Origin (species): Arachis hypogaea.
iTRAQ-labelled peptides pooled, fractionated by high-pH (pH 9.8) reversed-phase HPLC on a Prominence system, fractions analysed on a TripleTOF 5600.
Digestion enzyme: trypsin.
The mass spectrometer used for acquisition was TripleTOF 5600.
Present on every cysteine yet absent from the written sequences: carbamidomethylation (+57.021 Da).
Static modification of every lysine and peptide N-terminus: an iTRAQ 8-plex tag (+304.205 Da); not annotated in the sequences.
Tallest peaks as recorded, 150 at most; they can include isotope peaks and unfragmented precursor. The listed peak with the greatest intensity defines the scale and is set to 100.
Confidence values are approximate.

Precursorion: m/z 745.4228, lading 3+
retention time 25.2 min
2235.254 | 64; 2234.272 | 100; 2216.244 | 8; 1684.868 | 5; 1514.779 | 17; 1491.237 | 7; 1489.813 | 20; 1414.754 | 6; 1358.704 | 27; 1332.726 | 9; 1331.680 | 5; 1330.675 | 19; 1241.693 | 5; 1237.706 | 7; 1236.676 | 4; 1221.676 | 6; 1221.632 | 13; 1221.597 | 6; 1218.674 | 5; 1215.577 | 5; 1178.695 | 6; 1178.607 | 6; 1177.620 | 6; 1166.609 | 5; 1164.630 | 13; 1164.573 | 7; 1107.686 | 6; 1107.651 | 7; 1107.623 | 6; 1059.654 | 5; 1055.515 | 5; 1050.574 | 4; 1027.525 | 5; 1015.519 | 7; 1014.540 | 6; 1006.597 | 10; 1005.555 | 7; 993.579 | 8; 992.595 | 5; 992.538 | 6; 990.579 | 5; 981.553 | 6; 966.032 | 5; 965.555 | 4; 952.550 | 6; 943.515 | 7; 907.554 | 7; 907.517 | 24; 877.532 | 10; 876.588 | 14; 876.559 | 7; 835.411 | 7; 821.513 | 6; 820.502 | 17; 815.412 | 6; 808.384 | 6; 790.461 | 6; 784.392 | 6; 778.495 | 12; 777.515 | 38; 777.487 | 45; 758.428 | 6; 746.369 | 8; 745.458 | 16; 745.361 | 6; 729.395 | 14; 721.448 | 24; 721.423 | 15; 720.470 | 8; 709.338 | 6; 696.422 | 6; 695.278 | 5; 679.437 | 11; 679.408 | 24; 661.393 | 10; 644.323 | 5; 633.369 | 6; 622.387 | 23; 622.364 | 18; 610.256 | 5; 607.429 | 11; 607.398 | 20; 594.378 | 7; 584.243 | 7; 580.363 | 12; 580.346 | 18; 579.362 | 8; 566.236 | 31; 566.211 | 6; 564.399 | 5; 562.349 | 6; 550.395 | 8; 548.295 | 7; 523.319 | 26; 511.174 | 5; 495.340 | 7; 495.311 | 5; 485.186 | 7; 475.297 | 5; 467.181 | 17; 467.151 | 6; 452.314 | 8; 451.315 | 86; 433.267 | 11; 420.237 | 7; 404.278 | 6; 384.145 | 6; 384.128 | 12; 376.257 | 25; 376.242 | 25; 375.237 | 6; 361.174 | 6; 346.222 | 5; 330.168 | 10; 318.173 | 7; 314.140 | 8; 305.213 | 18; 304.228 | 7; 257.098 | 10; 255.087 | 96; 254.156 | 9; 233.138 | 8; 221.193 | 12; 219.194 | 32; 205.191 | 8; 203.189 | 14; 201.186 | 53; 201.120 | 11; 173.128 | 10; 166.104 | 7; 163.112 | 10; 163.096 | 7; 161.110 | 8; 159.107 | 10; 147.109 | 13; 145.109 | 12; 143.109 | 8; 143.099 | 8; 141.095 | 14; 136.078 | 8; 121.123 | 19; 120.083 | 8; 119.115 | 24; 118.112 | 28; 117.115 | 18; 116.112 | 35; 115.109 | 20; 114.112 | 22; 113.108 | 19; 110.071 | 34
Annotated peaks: y1 +K = 451.315; y2 +V = 550.395; y3 +G = 607.398; y5 +GL = 777.515; y6 +V = 876.588; y12 = 1414.754; b1 +A = 376.257; b2 +F = 523.319; b3 +V = 622.387; b4 +V = 721.448; b6 +VG = 877.532; b9 +DGN[Deamidated] = 1164.630; b10 +G = 1221.632; b11 +H = 1358.704; b12++ +V = 729.395; b13 +G = 1514.779; b15 +LG = 1684.868; prec = 2234.272; imm(H) = 110.071; intact tag = 305.213; tag reporter = 113.108; tag reporter = 114.112; tag reporter = 115.109; tag reporter = 116.112; tag reporter = 117.115; tag reporter = 118.112; tag reporter = 119.115; tag reporter = 121.123; y1 isotope = 452.314
Candidate: AFVVVGDGN[Deamidated]GHVGLGVK, probability 0.95
Modified residues: deamidation on N9; Error: -9.6 ppm; Bonds covered: 14 of 16; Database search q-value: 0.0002; Order not fixed by the main ion series: D7-N9